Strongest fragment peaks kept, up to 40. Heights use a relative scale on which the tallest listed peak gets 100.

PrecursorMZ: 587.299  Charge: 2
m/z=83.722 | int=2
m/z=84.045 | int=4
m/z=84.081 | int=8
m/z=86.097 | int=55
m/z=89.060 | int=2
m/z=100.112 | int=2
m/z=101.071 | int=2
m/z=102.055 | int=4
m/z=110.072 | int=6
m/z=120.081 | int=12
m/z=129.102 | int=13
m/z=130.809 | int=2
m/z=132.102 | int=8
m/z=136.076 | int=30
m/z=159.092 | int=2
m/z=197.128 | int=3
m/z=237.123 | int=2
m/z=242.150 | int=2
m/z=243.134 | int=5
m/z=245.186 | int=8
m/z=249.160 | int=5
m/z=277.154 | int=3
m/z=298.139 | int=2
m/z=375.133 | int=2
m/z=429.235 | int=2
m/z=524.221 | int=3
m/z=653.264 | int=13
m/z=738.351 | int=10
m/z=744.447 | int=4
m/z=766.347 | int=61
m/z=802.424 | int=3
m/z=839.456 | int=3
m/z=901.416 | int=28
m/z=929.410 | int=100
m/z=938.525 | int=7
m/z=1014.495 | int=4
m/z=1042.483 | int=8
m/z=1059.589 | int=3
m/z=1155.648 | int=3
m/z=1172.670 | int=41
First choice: HRDDELYIL [high]
Modifications: none | Molecular formula: C52H80N14O17 | Theoretical neutral mass: 1172.5826 Da | Explained intensity: 72% | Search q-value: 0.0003 | Source protein: Prolyl endopeptidase-like (PREPL, Q4J6C6) | Observed mass: 1172.583 Da
Matched peaks: imm E-H2O 84.05 | imm L/I 86.10 | imm E 102.06 | imm H 110.07 | y1 132.10 | imm Y 136.08 | int EL 243.13 | y2 245.19 | int LY-CO 249.16 | int LY 277.15 | b4 524.22 | b5 653.26 | a6 738.35 | b6 766.35 | a7 901.42 | b7 929.41

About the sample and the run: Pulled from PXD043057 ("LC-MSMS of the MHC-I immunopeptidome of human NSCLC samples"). Species: Homo sapiens. Which protease was used? None; the peptides were measured undigested. Instrument used: orbitrap.